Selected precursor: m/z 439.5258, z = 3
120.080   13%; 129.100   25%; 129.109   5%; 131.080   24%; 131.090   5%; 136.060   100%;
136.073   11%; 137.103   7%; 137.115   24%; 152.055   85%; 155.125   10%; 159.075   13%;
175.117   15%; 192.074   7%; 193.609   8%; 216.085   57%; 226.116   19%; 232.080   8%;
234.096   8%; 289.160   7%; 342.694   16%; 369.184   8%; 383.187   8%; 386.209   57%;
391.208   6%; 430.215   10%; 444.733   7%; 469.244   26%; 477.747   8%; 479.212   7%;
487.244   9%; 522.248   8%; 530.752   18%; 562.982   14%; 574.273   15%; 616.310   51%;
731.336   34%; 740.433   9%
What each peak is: {"y1 +R": 175.117, "y2 +N": 289.160, "y3 +P": 386.209, "y3 2+": 193.609, "y7 2+": 479.212, "b2 +AS": 159.075, "y3-NH3": 369.184, "y4-H3PO4": 469.244, "y5-H3PO4": 616.310, "y6-H3PO4": 731.336, "y7-H3PO4 2+": 430.215, "y8-H3PO4 2+": 487.244, "y9-H3PO4 2+": 530.752, "y10-H3PO4 2+": 574.273, "a2": 131.080, "Imm-F": 120.080, "Imm-R": 129.109}
ID: ASSNKDFT[Phospho]PNR - 99%
Modified residues: phosphorylation on T8
Elemental formula: C51H82N17O22P
Theoretical neutral mass: 1315.5558 Da
Protein match: E3 ubiquitin-protein ligase RBBP6 (RBBP6, Q7Z6E9)
Residues: 1461-1471
Neutral mass: 1315.556 Da

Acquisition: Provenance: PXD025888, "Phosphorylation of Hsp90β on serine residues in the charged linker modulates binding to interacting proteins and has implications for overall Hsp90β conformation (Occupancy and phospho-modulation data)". This sample is of Homo sapiens origin. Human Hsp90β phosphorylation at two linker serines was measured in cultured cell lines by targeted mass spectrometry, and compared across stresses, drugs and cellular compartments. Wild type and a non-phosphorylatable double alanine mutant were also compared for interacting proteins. The mass spectrometer was Orbitrap Fusion.